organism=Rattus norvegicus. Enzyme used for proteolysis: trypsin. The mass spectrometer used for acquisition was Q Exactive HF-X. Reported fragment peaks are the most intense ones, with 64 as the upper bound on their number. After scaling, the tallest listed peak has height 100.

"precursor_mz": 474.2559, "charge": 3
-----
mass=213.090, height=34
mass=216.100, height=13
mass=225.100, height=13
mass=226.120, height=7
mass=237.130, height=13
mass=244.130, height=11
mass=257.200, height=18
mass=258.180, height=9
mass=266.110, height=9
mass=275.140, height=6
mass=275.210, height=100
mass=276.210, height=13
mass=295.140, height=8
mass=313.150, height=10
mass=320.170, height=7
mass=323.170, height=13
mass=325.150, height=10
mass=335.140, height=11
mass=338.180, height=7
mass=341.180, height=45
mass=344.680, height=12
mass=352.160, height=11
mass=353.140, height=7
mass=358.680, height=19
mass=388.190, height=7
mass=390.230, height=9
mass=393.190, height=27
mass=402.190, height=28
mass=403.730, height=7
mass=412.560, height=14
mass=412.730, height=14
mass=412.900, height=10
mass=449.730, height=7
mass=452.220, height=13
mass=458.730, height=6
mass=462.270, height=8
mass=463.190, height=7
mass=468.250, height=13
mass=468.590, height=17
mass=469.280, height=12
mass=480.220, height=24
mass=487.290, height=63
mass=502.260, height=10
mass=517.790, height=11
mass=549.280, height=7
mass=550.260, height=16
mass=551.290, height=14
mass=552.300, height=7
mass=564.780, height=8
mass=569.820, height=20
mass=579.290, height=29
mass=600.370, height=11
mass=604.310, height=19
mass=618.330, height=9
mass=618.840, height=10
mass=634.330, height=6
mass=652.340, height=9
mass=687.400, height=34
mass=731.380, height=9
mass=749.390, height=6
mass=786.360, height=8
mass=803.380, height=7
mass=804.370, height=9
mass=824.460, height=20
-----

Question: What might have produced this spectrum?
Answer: QGPSQVHSLPDKK
P(correct): 0.99

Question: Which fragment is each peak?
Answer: 244.130 int(DK) | 258.180 y2-17 | 266.110 b3-17 | 275.210 y2 | 295.140 int(PSQ-18) | 313.150 int(PSQ) | 320.170 int(HSL-18) | 338.180 int(HSL) | 341.180 int(PDK) | 352.160 b4-18 | 353.140 b4-17 | 358.680 b7-18^2 | 390.230 y3 | 402.190 b8-18^2 | 403.730 y7-18^2 | 412.560 y11^3 | 412.730 y7^2 | 458.730 b9-18^2 | 462.270 y8^2 | 468.250 precursor-18^3 | 468.590 precursor-17^3 | 469.280 y4-18 | 480.220 b5-18 | 487.290 y4 | 517.790 y9-17^2 | 549.280 int(PSQVH) | 564.780 b11-18^2 | 569.820 y10^2 | 579.290 b6-18 | 600.370 y5 | 618.330 y11^2 | 687.400 y6 | 803.380 b8-18 | 804.370 b8-17 | 824.460 y7